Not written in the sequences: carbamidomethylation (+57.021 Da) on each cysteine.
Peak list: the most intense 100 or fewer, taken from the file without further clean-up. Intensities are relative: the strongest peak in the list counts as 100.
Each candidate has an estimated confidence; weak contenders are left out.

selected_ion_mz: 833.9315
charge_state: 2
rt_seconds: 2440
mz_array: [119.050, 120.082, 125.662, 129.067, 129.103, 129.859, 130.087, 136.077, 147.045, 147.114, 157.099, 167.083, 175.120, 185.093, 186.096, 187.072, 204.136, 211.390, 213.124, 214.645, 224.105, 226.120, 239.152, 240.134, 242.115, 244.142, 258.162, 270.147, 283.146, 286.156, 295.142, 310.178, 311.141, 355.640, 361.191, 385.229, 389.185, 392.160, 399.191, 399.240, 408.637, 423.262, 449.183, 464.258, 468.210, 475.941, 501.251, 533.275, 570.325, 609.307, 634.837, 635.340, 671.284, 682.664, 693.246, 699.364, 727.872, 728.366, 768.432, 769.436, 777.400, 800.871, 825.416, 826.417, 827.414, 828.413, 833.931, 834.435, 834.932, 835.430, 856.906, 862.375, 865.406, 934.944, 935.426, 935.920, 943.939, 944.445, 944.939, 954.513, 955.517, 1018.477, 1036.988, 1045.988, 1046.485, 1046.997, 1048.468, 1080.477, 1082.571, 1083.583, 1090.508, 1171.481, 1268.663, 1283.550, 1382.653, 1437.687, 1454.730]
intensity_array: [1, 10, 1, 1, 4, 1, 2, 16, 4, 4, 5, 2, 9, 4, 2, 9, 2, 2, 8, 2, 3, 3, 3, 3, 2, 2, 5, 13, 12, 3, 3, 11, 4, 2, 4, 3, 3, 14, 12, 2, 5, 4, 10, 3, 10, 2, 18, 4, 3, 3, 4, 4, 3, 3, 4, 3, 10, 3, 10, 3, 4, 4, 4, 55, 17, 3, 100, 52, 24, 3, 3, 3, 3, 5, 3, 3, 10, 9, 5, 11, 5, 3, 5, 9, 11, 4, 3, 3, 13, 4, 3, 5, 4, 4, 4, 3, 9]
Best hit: [+42.0106]-AVGESVQKPLDYYR (firm)
Monoisotopic mass: 1665.8362 Da
Bonds covered: 9 of 13
Source protein: UDP-glucose 4-epimerase (GALE, Q14376)
Location: 93-106
Organism: Homo sapiens
Measured neutral mass: 1665.848 Da
Ion assignments: 175.120 -> y1+, 501.251 -> y3+, 826.417 -> y6+, 954.513 -> y7+, 1082.571 -> y8+, 1268.663 -> y10+, 634.837 -> y10++, 699.364 -> y11++, 1454.730 -> y12+, 727.872 -> y12++, 777.400 -> y13++, 213.124 -> b2+, 270.147 -> b3+, 399.191 -> b4+, 533.275 -> y8-NH3++, 468.210 -> b5-H2O+, 825.416 -> precursor-NH3++, 833.931 -> precursor++, 129.103 -> int VG-CO, 157.099 -> int VG, 187.072 -> int GE, 136.077 -> Y immonium, 635.340 -> y10++ 13C, 827.414 -> y6+ 13C, 828.413 -> y6+ 13C2, 834.435 -> precursor++ 13C, 834.932 -> precursor++ 13C2, 835.430 -> precursor++ 13C3, 955.517 -> y7+ 13C, 1083.583 -> y8+ 13C

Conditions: This one is from Homo sapiens. The proteins were cleaved with trypsin. Fragmentation type: HCD.